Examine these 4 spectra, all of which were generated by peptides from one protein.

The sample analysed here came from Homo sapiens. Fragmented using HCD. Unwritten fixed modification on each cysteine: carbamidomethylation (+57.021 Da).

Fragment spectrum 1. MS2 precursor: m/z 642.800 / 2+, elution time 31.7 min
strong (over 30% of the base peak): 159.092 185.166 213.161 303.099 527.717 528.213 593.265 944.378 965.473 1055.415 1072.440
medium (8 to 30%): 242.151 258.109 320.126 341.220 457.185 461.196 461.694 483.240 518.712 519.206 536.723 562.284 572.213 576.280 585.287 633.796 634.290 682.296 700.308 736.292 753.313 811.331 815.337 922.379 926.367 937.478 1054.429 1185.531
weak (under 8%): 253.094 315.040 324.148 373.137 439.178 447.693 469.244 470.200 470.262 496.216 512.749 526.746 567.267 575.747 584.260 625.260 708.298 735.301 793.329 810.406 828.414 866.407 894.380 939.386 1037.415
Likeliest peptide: VLQEDKDHWD
Assignment confidence: 99%
Fragment ions: a2 = 185.166; y8-NH3^2+ = 528.213; imm(W) = 159.092; y8-NH3 = 1055.415; y7 = 944.378; y9^2+ = 593.265; b8 = 965.473; b2 = 213.161; y8-H2O^2+ = 527.717; y8 = 1072.440; y2 = 320.126; y8^2+ = 536.723; y6 = 815.337; y3 = 457.185; y8-H2O = 1054.429; y7-H2O = 926.367; y5 = 700.308; a8 = 937.478; b3 = 341.220; LQ internal = 242.151; b9^2+ = 576.280; y4 = 572.213; parent-NH3^2+ = 634.290; parent-H2O^2+ = 633.796; b8^2+ = 483.240; b5 = 585.287; y5-H2O = 682.296; y9 = 1185.531; QE internal = 258.109; b7 = 828.414; HW internal = 324.148; DH internal = 253.094; b7-H2O = 810.406; y9-H2O^2+ = 584.260; KDHW internal = 567.267; DKDH internal = 496.216; b4 = 470.262; y3-H2O = 439.178; QED internal = 373.137

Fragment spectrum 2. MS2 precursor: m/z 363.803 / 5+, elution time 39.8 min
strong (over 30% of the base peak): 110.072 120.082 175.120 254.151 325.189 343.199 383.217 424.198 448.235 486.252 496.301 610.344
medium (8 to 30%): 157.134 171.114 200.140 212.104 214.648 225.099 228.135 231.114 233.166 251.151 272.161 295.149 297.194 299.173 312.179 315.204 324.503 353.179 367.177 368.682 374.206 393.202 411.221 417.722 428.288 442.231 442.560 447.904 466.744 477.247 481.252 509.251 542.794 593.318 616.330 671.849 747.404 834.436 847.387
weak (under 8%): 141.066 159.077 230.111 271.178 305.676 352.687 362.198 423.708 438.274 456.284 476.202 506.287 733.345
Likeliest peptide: IGTAIQFLHSHNIAHR
Assignment confidence: 99%
Fragment ions: y3 = 383.217; b4-H2O = 325.189; imm(H) = 110.072; b3-H2O = 254.151; y8^2+ = 486.252; b4 = 343.199; y5 = 610.344; y1 = 175.120; imm(F) = 120.082; y4 = 496.301; y2 = 312.179; a4 = 315.204; y7^2+ = 417.722; b3 = 272.161; HS internal = 225.099; y8^3+ = 324.503; y7 = 834.436; y8-H2O^2+ = 477.247; y6 = 747.404; y10^3+ = 411.221; y9^2+ = 542.794; b2 = 171.114; y11-NH3^2+ = 671.849; NIA internal = 299.173; y6^2+ = 374.206; LH internal = 251.151; a5 = 428.288; y2-NH3 = 295.149; y10^2+ = 616.330; NI internal = 228.135; y5-NH3 = 593.318; NI-CO internal = 200.140; GT internal = 159.077; b5 = 456.284; b5-H2O = 438.274; y9^3+ = 362.198; y5^2+ = 305.676; HSHN internal = 476.202; GT-H2O internal = 141.066

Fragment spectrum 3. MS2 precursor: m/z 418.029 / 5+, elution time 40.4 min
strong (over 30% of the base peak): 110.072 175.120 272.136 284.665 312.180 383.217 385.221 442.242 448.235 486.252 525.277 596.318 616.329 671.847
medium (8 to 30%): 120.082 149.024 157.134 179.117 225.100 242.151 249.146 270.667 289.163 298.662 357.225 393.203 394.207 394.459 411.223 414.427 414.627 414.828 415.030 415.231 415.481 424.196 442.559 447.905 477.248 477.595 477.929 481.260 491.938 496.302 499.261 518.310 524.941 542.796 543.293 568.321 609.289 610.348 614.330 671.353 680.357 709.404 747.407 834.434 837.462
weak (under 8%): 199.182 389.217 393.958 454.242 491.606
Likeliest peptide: RDIGTAIQFLHSHNIAHR
Assignment confidence: 99%
Fragment ions: y3 = 383.217; b6-H2O = 596.318; b4 = 442.242; b2 = 272.136; y10^2+ = 616.329; y8^2+ = 486.252; y11-NH3^2+ = 671.847; y1 = 175.120; b3 = 385.221; b5-H2O = 525.277; y2 = 312.180; imm(H) = 110.072; b5 = 543.293; imm(F) = 120.082; y5 = 610.348; y7 = 834.434; b6-H2O^2+ = 298.662; b7-H2O = 709.404; y4 = 496.302; y11^2+ = 680.357; parent-H2O^5+ = 414.427; HS internal = 225.100; y6 = 747.407; parent-NH3^5+ = 414.627; y11-H2O^2+ = 671.353; y10^3+ = 411.223; parent-NH3^5+ iso1 = 414.828; b8-H2O = 837.462; b6 = 614.330; IQ internal = 242.151; y9^2+ = 542.796; y12^3+ iso1 = 491.938; a3 = 357.225; y8-H2O^2+ = 477.248; parent-NH3^5+ iso3 = 415.231; parent-NH3^5+ iso2 = 415.030; y12^3+ = 491.606

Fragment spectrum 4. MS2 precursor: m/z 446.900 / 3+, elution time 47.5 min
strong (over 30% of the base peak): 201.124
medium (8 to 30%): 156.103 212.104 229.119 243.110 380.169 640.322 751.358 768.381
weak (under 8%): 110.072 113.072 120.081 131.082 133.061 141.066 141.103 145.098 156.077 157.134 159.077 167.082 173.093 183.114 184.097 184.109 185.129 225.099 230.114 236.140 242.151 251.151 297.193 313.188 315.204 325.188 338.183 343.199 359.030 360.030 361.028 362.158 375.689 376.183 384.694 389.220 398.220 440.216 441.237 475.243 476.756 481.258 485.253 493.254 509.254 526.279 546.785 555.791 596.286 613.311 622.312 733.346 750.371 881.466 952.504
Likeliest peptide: DIGTAIQFLHSH
Assignment confidence: 99%
Fragment ions: a2 = 201.124; GTA-H2O internal = 212.104; y5 = 640.322; y6-NH3 = 751.358; y3 = 380.169; y2 = 243.110; y6 = 768.381; b2 = 229.119; y2-H2O = 225.099; AI-CO internal = 157.134; y1 = 156.077; y4 = 493.254; GTA internal = 230.114; y6-H2O = 750.371; GT-H2O internal = 141.066; imm(H) = 110.072; y7 = 881.466; y6-NH3^2+ = 376.183; y3-H2O = 362.158; y7^2+ = 441.237; FLH internal = 398.220; IQ internal = 242.151; y10^2+ = 555.791; GT internal = 159.077; y10-H2O^2+ = 546.785; IGTA internal = 343.199; y6-H2O^2+ = 375.689; y8 = 952.504; y8^2+ = 476.756; FLHS internal = 485.253; GT-CO internal = 131.082; AI internal = 185.129; y5-H2O = 622.312; y6^2+ = 384.694; AIQ internal = 313.188; IQF internal = 389.220; LHS internal = 338.183; LH internal = 251.151; QFLH internal = 526.279; TA internal = 173.093; imm(F) = 120.081; y4-H2O = 475.243; b5-H2O = 440.216; TA-CO internal = 145.098

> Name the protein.
MAP kinase-activated protein kinase 3 (MAPKAPK3, Q16644).

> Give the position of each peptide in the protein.
RDIGTAIQFLHSHNIAHR (148-165), DIGTAIQFLHSH (149-160), IGTAIQFLHSHNIAHR (150-165), VLQEDKDHWD (320-329).

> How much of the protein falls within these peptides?
Residue count: 28 covered of 382 total (7%).